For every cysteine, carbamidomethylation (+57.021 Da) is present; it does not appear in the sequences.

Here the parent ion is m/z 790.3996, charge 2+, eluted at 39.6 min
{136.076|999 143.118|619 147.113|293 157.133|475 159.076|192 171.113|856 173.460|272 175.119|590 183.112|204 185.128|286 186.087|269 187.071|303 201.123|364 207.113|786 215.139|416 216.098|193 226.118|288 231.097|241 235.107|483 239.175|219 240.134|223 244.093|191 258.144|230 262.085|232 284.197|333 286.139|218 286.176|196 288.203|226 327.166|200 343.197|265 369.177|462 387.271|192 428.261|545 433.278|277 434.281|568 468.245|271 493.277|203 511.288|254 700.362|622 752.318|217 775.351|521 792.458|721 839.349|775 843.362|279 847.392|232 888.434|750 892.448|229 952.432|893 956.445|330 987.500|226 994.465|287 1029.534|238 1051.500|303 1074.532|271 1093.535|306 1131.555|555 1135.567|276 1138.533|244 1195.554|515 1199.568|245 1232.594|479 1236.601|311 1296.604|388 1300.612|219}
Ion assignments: a2 143.118 | b2 171.113 | y1 175.119 | b3 284.197 | internal-ALT 286.176 | internal-ALTG 343.197 | b6-H2O 511.288 | y6 752.318 | y7-CH4SO 775.351 | y7 839.349 | y8-CH4SO 888.434 | y8 952.432 | y9-CH4SO 987.500 | y9 1051.500 | y10-CH4SO 1074.532 | y11-CH4SO 1131.555 | y10 1138.533 | y11 1195.554 | y12 1296.604
Top candidate: VALTGSVLSNNAM[Oxidation]MR
Conf.: toss-up
Lower-ranked matches: VALTGSVLSNNAMM[Oxidation]R [toss-up]
Precursor neutral mass: 1578.785 Da

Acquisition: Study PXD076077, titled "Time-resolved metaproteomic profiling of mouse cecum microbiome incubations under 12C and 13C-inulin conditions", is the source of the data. Peptides were generated by digestion with trypsin. Spectra were acquired by HCD fragmentation; the instrument was Orbitrap Fusion.